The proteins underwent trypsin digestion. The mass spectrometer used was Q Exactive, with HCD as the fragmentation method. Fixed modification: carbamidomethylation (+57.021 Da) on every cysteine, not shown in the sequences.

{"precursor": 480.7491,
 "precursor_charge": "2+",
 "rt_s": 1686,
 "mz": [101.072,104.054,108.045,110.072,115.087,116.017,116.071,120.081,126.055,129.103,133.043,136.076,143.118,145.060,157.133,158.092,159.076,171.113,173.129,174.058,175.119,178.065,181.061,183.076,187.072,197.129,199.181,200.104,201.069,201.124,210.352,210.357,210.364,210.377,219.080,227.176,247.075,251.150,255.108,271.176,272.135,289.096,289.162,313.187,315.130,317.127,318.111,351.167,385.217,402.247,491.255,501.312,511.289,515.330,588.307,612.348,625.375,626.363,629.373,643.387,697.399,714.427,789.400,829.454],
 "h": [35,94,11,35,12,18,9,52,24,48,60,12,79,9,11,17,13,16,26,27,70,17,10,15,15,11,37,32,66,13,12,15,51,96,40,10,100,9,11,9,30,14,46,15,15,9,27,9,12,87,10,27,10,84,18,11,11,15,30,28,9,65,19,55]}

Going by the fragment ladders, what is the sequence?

Neutral mass 959.484 Da (precursor m/z 480.7491, 2+).

In the y series, reading runs from the C-terminus and begins at water plus a proton (19.018):
y1 175.119: +156.101 = R
y2 289.162: +114.043 = N
y3 402.247: +113.085 = L/I
y4 515.330: +113.083 = L/I
y5 643.387: +128.057 = Q
y6 714.427: +71.040 = A
y7 829.454: +115.027 = D
End of the y ladder to MH+: 131.04 = M

Stepping through the b ions from the N-terminus, beginning from a proton (1.007):
b2 247.075: +246.068 = a gap consistent with D + M
b3 318.111: +71.036 = A

So the match is MDAQLLNR, and its mass works out to 959.486 Da. The mass differences alone cannot distinguish L from I.

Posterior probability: 0.99
Peak identities: imm. Q at 101.072; imm. M at 104.054; y1-NH3 at 158.092; internal-DA-CO at 159.076; y1 at 175.119; internal-DA at 187.072; internal-LL-CO at 199.181; internal-AQ at 200.104; a2 at 219.080; internal-LL at 227.176; b2 at 247.075; y2-NH3 at 272.135; y2 at 289.162; internal-AQL at 313.187; internal-DAQ at 315.130; b3 at 318.111; y3-NH3 at 385.217; y3 at 402.247; y4 at 515.330; y5-NH3 at 626.363; y5 at 643.387; y6-NH3 at 697.399; y6 at 714.427; y7 at 829.454